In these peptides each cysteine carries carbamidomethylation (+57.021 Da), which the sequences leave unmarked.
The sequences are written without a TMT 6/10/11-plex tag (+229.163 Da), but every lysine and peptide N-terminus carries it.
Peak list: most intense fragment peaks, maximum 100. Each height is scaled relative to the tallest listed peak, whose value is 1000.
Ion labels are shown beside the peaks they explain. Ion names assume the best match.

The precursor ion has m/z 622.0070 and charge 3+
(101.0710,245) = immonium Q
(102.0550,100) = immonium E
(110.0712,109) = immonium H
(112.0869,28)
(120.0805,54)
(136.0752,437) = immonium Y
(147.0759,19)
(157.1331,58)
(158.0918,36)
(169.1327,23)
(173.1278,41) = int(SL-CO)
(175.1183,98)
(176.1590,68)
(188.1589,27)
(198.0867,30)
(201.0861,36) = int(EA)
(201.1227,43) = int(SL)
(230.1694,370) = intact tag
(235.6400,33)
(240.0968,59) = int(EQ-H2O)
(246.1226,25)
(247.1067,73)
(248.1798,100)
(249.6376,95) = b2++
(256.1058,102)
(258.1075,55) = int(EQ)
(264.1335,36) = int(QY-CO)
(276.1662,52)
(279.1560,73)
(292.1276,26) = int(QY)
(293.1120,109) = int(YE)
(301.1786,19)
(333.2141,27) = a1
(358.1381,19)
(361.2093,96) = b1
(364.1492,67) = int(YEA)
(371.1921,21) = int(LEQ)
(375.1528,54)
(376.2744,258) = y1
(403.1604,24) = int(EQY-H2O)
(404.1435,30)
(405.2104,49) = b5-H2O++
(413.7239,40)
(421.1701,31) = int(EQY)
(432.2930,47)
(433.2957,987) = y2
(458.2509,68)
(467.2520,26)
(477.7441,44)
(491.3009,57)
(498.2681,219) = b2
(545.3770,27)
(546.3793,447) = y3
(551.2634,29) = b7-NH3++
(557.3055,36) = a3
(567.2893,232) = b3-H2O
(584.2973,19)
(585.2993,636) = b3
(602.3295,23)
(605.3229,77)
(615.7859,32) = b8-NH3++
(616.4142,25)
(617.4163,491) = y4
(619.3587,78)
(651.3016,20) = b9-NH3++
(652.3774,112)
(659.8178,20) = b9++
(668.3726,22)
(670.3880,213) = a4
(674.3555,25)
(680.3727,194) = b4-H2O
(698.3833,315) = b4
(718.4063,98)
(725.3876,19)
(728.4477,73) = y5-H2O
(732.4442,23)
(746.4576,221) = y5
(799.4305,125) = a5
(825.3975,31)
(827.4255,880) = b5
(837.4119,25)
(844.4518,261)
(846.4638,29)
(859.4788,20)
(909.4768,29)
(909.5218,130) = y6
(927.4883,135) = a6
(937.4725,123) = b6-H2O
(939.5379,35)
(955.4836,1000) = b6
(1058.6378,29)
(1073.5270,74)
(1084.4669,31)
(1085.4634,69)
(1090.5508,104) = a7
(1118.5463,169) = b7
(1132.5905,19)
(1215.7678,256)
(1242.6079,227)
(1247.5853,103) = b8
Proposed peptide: MHSLEQYEALGK - very high
Elemental formula: C77[13C]8H136N18[15N]2O24S; Theoretical neutral mass: 1862.9966 Da; Neutral mass: 1862.999 Da

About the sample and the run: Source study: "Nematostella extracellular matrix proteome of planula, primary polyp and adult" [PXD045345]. Sample species: Nematostella vectensis. Recorded for this sample: material: decellularized mesoglea (extracellular matrix). The protease here was trypsin. The experiment used Q Exactive as its mass spectrometer.